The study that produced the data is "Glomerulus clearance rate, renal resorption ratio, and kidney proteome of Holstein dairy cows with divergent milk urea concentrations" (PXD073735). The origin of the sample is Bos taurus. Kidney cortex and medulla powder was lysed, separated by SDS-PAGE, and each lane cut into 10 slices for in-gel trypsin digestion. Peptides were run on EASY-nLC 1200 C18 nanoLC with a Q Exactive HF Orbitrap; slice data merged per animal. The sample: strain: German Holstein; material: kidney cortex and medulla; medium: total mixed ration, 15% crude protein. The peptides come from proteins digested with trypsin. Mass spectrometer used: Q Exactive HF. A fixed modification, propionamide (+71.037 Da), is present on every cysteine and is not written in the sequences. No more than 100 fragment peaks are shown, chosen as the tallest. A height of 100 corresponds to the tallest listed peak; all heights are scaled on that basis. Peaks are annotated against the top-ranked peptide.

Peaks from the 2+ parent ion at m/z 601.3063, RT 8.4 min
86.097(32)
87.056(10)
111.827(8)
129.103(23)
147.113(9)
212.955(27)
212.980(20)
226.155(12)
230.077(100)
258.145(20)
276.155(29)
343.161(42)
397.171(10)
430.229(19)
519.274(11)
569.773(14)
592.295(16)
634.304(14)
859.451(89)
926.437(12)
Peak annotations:
147.113 y1 +K
276.155 y2 +E
519.274 y4 +KD
634.304 y5 +D
859.451 y7 +PK
430.229 y7 2+
230.077 b2 +ND
343.161 b3 +I
129.103 y1-H2O
258.145 y2-H2O
87.056 a1
592.295 precursor-H2O 2+
226.155 PK internal
86.097 imm L/I
Rank 1: NDIPKDKDEK
Est. probability: 99%
Calculated mass: 1200.5986 Da | Precursor error: -0.5 ppm | Bond coverage: 6 of 9 | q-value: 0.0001